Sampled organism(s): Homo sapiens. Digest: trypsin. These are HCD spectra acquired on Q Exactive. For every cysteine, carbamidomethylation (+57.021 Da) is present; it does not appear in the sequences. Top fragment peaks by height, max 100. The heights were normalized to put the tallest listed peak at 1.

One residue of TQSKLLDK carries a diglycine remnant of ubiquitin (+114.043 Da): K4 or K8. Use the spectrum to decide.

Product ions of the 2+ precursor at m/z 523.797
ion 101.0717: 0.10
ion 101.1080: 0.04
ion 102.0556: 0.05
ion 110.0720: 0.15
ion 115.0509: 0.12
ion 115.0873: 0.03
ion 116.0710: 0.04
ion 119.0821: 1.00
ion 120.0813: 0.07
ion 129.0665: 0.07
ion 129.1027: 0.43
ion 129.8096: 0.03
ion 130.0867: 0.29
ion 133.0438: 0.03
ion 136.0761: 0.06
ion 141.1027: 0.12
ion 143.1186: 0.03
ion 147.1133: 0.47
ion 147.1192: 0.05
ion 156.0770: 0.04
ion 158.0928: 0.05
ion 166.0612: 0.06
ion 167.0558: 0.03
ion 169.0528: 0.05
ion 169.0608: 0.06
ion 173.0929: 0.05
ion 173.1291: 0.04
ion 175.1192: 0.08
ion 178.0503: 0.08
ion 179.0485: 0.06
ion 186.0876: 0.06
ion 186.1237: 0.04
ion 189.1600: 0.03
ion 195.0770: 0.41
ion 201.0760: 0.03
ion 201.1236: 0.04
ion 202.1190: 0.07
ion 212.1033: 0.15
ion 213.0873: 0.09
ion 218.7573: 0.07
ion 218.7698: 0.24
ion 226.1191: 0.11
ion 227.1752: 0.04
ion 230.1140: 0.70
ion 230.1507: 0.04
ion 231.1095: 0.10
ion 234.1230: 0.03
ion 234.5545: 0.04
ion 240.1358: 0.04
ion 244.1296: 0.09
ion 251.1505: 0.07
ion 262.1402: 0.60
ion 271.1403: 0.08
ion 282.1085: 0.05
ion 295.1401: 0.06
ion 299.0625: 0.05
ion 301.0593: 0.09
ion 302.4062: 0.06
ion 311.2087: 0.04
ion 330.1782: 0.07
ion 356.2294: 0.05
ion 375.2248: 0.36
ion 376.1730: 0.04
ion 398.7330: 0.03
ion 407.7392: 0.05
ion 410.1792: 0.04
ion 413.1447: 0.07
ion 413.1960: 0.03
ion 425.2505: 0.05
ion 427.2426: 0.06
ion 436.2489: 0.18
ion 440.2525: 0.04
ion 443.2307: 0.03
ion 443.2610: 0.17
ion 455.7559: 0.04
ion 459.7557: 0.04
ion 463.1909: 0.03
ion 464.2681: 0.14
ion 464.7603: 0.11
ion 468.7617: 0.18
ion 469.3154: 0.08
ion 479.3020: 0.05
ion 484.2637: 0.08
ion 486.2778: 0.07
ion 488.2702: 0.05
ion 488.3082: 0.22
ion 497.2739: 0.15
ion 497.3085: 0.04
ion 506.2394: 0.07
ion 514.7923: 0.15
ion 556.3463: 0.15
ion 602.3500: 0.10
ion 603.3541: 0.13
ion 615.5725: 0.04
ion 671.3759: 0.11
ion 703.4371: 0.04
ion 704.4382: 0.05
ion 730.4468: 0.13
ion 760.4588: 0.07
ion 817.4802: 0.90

The modification is placed on K4, which gives TQSK(+114.04)LLDK. Ion(s) y1 at 147.1133, y2 at 262.1402 and y3 at 375.2248: match for K4, no match for K8.

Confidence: confident, 99%
Labelled peaks: 147.1133 -> y1, 262.1402 -> y2, 375.2248 -> y3, 488.3082 -> y4, 730.4468 -> y5, 817.4802 -> y6, 230.1140 -> b2, 129.1027 -> y1-H2O, 130.0867 -> y1-NH3, 244.1296 -> y2-H2O, 464.2681 -> y7-H2O(2+), 464.7603 -> y7-NH3(2+), 212.1033 -> b2-H2O, 213.0873 -> b2-NH3, 271.1403 -> b4-H2O(2+), 202.1190 -> a2, 514.7923 -> p-H2O(2+), 425.2505 -> int(SK(+114.04)L-H2O), 443.2610 -> int(SK(+114.04)L), 469.3154 -> int(K(+114.04)LL), 556.3463 -> int(SK(+114.04)LL), 101.0717 -> imm. Q, 101.1080 -> imm. K